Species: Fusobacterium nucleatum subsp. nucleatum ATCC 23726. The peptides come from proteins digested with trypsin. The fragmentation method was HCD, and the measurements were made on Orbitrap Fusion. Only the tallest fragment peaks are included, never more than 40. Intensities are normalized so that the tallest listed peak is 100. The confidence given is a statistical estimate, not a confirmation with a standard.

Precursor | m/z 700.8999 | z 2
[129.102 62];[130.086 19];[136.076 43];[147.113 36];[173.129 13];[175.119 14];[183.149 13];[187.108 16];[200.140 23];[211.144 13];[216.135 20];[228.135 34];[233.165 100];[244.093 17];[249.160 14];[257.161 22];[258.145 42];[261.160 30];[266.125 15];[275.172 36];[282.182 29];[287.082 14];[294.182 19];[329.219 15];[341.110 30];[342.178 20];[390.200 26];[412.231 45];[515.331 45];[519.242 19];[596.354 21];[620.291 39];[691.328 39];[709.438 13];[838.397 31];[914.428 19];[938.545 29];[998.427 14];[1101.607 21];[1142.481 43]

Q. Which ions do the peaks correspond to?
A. 147.113 = y1, 275.172 = y2, 412.231 = y3, 596.354 = y5, 709.438 = y6, 938.545 = y9, 1101.607 = y10, 187.108 = b2, 129.102 = y1-18, 130.086 = y1-17, 257.161 = y2-18, 258.145 = y2-17, 282.182 = b3-18, 136.076 = immonium Y

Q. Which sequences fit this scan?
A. VSIYGTAIAIHQK, probability 0.99
Probable co-eluting peptide: LFGSC(+57.02)FATEDQK/2 at m/z 701.82, with 261.160 = b2, 390.200 = y3, 519.242 = y4, 620.291 = y5, 691.328 = y6, 838.397 = y7, 998.427 = y8, 1142.481 = y10